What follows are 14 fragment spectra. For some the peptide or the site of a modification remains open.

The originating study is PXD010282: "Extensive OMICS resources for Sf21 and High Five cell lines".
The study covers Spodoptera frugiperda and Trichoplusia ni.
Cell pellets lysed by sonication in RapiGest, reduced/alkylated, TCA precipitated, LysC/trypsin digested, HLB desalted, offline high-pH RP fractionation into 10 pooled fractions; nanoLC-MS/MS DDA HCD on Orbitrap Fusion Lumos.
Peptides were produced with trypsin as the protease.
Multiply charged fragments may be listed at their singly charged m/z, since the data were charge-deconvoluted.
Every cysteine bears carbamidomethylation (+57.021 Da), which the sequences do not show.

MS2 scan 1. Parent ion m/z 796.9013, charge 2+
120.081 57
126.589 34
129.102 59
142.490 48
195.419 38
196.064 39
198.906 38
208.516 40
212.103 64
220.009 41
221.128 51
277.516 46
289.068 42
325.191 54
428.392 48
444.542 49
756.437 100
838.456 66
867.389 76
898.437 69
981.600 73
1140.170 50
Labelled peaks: y1-H2O 129.10 | y8 867.39
Peptide candidates:
- KEQNLIGDSM(+15.99)SNLK (60%)

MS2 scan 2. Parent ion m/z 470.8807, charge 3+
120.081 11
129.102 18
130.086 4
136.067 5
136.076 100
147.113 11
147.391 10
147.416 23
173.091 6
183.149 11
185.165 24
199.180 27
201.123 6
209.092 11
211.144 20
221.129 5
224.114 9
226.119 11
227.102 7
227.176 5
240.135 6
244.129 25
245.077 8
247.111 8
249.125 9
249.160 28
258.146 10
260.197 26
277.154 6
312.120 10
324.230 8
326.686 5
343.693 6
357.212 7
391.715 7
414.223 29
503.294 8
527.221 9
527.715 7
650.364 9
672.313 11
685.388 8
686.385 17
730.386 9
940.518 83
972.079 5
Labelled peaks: no assignments
Peptide candidates: none found

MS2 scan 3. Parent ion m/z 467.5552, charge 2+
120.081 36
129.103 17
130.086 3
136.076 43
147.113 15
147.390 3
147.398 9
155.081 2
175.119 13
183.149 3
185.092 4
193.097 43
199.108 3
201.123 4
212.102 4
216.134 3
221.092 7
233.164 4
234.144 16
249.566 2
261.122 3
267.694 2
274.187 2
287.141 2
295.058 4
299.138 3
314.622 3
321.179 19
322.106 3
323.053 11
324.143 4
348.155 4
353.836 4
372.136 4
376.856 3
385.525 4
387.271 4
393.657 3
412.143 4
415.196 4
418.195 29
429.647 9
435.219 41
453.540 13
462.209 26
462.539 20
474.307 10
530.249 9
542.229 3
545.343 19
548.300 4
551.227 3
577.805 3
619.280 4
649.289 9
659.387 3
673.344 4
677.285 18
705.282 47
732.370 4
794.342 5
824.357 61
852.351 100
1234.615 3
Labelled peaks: no assignments
Peptide candidates: no confident match

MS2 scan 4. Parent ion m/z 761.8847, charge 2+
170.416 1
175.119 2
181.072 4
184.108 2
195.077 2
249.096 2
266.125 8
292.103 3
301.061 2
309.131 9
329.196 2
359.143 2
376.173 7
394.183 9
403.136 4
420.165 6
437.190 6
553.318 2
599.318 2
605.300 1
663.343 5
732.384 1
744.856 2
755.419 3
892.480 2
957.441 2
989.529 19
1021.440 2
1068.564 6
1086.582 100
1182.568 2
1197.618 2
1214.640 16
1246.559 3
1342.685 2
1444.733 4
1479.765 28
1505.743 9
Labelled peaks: no assignments
Peptide candidates: unknown

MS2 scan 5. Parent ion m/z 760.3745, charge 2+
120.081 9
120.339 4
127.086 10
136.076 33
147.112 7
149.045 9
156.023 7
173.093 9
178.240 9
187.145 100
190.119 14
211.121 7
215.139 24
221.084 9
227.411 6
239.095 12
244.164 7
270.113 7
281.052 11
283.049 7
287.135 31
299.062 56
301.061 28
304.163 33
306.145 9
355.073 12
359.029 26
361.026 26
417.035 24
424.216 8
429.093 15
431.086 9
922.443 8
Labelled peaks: no assignments
Peptide candidates: no peptide assigned

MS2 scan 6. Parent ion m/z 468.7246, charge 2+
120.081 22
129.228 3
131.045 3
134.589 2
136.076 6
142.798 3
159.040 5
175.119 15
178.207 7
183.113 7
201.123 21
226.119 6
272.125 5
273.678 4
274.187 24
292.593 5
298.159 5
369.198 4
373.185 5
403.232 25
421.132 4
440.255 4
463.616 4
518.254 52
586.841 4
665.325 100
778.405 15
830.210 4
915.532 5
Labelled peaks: no assignments
Peptide candidates: no reliable match

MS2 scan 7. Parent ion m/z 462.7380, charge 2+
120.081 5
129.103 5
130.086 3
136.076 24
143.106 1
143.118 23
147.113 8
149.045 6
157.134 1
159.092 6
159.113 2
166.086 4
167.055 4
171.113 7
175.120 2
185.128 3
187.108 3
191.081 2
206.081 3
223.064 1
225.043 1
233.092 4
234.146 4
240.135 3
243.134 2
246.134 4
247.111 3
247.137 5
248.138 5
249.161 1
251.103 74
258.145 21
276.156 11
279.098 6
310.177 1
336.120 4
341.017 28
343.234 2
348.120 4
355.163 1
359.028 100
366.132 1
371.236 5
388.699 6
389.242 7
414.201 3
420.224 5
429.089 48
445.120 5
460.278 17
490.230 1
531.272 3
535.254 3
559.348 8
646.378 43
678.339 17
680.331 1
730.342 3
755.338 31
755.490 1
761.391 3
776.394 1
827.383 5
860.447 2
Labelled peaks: y1-H2O 129.10 | y1-NH3 130.09 | Imm-Y 136.08 | y1 147.11 | a2 251.10 | y2-H2O 258.15 | y2 276.16 | b2 279.10 | b3-H2O 348.12 | b3 366.13 | y3 389.24 | y4 460.28 | y5 559.35 | y6 646.38
Peptide candidates:
- DYSVALEK (95%)
Molecular formula: C41H65N9O15
Precursor error: +1.6 ppm
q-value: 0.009
Residues the ladder does not order: D1-Y2

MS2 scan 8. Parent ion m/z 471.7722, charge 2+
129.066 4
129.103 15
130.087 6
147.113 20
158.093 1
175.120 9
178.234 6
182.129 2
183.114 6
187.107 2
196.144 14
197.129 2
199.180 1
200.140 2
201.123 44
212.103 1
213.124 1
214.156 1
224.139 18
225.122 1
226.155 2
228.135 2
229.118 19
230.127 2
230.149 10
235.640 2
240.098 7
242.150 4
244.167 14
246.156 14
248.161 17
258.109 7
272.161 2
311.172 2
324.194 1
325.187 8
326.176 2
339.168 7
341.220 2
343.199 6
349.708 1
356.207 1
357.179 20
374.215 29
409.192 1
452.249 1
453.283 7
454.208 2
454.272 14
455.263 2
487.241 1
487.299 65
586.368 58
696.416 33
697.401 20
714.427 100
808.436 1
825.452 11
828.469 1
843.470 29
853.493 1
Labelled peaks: y1-NH3 158.09 | y1 175.12 | int. QV-CO 200.14 | a2 201.12 | int. LQ-CO 214.16 | int. QV 228.14 | b2 229.12 | y4-NH3^2 235.64 | int. EQ-H2O 240.10 | int. LQ 242.15 | y2 246.16 | int. EQ 258.11 | b3-H2O 339.17 | int. QVL 341.22 | y3-H2O 356.21 | b3 357.18 | y3 374.22 | y4 487.30 | y5 586.37 | y6 714.43 | y7-H2O 825.45 | y7 843.47
Peptide candidates:
- VEQVLQAR (99%)
Molecular formula: C40H71N13O13
Precursor error: +0.4 ppm
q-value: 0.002
Residues the ladder does not order: none

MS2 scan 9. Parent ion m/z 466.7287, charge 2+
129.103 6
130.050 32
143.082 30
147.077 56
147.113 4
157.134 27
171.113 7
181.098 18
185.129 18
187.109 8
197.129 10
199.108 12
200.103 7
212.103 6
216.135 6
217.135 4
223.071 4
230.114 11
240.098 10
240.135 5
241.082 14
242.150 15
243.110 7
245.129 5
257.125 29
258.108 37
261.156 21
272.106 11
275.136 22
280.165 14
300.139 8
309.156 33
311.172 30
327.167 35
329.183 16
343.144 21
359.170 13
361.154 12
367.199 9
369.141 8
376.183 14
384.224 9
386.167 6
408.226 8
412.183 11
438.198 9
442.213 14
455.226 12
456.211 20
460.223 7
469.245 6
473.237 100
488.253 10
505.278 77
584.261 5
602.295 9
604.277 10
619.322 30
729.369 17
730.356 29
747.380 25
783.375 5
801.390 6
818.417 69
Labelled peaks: y1-NH3 130.05 | b2 143.08 | y1 147.08 | b3 242.15 | y2-H2O 257.13 | y2-NH3 258.11 | y2 275.14 | int. PTQ-H2O 309.16 | b4-H2O 311.17 | int. PTQ 327.17 | b4 329.18 | y3 376.18 | b5-H2O 442.21 | y4-H2O 455.23 | y4-NH3 456.21 | b5 460.22 | y4 473.24 | y5 604.28
Peptide candidates:
- AAVSMPTQQ (95%)
Molecular formula: C38H65N11O14S
Precursor error: -0.5 ppm
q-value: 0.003
Residues the ladder does not order: none

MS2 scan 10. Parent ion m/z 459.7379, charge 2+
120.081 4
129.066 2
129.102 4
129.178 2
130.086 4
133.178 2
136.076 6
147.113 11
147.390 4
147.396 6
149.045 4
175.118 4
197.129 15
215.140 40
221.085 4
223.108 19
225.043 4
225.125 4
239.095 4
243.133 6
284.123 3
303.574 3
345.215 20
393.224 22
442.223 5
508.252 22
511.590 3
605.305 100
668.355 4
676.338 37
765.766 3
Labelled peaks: Imm-F 120.08 | y1 175.12 | a2 215.14 | b2-H2O 225.13 | b2 243.13 | int. APD 284.12 | y3 393.22 | y4 508.25 | y5 605.31 | y6 676.34
Peptide candidates:
- EIAPDAFR (90%)
Molecular formula: C41H63N11O13
Precursor error: +0.6 ppm
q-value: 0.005
Residues the ladder does not order: E1-I2, A6-F7

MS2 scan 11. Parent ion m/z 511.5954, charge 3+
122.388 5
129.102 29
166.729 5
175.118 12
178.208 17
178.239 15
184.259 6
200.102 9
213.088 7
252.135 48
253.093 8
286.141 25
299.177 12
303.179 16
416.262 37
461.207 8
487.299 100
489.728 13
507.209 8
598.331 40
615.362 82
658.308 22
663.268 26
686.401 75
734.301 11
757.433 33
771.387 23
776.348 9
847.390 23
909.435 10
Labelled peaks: no assignments
Peptide candidates: unidentified

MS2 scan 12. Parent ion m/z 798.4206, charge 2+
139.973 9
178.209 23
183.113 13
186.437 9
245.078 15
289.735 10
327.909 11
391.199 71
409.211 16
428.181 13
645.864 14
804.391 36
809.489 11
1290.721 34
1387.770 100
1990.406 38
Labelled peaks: no assignments
Peptide candidates: no reliable match

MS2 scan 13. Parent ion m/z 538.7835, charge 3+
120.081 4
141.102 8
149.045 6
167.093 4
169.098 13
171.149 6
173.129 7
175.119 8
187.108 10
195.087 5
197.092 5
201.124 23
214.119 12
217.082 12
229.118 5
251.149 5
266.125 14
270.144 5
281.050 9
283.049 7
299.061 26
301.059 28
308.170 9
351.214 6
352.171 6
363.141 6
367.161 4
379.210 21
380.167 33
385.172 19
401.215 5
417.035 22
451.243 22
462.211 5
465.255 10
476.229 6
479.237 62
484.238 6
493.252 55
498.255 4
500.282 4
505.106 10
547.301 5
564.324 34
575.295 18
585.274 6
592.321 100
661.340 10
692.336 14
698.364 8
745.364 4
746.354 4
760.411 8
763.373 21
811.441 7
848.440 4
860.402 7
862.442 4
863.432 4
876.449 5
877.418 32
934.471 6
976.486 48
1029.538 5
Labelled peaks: no assignments
Peptide candidates: unidentified

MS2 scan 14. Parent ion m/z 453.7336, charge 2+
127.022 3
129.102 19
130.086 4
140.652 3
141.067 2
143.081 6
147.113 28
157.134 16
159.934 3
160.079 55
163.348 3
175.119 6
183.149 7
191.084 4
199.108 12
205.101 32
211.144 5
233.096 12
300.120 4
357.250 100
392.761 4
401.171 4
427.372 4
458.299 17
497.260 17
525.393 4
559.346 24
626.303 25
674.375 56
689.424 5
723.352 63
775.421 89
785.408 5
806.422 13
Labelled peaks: y1-H2O 129.10 | y1-NH3 130.09 | y1 147.11 | int. PL-CO 183.15 | int. TP 199.11 | a2 205.10 | int. PL 211.14 | b2 233.10 | y3 357.25 | y4 458.30 | y5 559.35 | y6 674.38 | y7 775.42
Peptide candidates:
- MTDTTPLK (98%)
Molecular formula: C38H67N9O14S
Precursor error: -0.2 ppm
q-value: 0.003
Residues the ladder does not order: P6-L7